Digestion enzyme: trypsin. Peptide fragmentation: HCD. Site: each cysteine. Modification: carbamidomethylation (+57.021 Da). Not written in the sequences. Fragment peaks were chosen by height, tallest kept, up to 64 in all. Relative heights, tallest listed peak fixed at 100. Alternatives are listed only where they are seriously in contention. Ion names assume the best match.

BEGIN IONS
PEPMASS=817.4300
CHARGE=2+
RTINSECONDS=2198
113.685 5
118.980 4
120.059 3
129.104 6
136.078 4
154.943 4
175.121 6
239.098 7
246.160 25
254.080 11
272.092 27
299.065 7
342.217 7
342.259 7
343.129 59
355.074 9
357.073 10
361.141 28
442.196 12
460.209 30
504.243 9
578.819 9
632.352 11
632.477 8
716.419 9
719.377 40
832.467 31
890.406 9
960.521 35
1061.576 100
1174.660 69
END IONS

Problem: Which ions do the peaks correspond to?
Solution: 175.121 -> y1, 246.160 -> y2, 272.092 -> b3-H2O, 343.129 -> b4-H2O, 361.141 -> b4, 442.196 -> b5-H2O, 460.209 -> b5, 504.243 -> y4, 632.352 -> y5, 719.377 -> y6, 832.467 -> y7, 960.521 -> y8, 1061.576 -> y9, 1174.660 -> y10

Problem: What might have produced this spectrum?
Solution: DSSAVITQISKEEAR
ID confidence: 0.99